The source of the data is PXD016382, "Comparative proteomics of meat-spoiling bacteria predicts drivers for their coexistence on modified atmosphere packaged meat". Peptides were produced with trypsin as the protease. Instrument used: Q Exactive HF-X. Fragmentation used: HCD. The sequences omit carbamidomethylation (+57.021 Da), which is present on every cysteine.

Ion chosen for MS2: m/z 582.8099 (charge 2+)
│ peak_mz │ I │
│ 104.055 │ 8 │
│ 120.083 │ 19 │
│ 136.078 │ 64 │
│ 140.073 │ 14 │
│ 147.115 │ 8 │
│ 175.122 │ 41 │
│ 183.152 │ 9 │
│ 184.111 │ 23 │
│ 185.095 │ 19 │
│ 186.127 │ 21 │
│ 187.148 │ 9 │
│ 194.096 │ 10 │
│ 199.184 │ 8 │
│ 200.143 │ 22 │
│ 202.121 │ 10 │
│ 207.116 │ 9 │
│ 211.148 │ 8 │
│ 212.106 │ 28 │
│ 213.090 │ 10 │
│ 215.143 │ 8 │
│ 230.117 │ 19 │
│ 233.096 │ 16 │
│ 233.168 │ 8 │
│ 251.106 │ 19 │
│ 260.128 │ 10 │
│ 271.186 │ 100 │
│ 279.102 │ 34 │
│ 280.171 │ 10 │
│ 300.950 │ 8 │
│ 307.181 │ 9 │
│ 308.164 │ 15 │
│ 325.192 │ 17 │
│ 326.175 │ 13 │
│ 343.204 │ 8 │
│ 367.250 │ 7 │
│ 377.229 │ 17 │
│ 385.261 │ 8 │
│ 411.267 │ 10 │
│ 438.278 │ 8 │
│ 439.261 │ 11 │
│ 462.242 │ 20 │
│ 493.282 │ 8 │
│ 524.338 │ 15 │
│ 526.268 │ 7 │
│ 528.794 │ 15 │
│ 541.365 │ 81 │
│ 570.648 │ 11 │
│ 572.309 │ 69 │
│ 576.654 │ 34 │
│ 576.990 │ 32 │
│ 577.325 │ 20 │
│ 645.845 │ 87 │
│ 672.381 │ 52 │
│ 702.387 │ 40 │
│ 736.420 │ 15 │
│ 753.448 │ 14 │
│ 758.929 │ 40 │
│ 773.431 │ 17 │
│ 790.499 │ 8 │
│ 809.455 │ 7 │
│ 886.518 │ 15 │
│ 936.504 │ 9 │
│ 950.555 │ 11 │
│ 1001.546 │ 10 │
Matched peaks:
- 136.078: imm Y
- 147.115: y1+
- 251.106: a2+
- 279.102: b2+
- 462.242: y3+
- 672.381: y5+
- 773.431: y6+
- 886.518: y7+
- 1001.546: y8+
Candidates:
- YDLTPLWEK, confident
Molecular formula: C56H81N11O16; Monoisotopic mass: 1163.5863 Da; Error: +16.3 ppm; Share of listed intensity explained: 18%; Bonds covered: 6 of 8; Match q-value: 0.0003; Order not shown by the fragments: P5-L6, W7-E8